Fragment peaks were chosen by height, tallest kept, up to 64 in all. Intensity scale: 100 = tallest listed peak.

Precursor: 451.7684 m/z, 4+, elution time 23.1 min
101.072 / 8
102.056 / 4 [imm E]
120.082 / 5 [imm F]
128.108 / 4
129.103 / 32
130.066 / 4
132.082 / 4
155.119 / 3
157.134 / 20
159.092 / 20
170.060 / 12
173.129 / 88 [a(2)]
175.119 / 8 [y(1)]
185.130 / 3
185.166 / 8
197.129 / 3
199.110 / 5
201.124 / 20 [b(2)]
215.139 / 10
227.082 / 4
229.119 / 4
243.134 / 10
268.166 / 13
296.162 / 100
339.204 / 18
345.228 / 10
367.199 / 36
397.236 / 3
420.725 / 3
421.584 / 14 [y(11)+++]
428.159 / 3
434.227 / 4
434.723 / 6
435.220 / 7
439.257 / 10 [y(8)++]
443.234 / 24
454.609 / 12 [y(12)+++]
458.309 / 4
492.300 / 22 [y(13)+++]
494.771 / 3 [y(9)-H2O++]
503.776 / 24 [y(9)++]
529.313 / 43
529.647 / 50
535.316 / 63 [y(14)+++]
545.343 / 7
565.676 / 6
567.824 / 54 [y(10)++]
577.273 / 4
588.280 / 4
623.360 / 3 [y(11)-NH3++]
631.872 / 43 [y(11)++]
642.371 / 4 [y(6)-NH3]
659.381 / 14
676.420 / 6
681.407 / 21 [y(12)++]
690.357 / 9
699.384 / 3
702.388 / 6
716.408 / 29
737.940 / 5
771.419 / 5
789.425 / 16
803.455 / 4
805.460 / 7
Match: TVELVKKEFASLRAGR
Match confidence: firm, 99%
Molecular formula: C80H138N24O23
Calculated mass: 1803.0367 Da
Intensity explained: 40%
Cleavages seen: 8 of 15
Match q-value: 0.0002
Protein: Ribosome-recycling factor (frr, A0A1M6B384)
Position in protein: 17-32
Residues whose order the peaks leave open: T1-V2, F9-G15

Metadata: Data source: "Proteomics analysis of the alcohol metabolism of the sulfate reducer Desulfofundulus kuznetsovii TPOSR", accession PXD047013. The sample is from Desulfofundulus sp. TPOSR. Conditions of this sample: strain: TPOSR (DSM 110707); genome: GCF_011393055.1; material: cells; treatment: lactate (20 mM) as electron donor; time: mid-exponential phase. The proteins had been digested by trypsin. Note that the data were acquired on Orbitrap Exploris 480 with HCD fragmentation.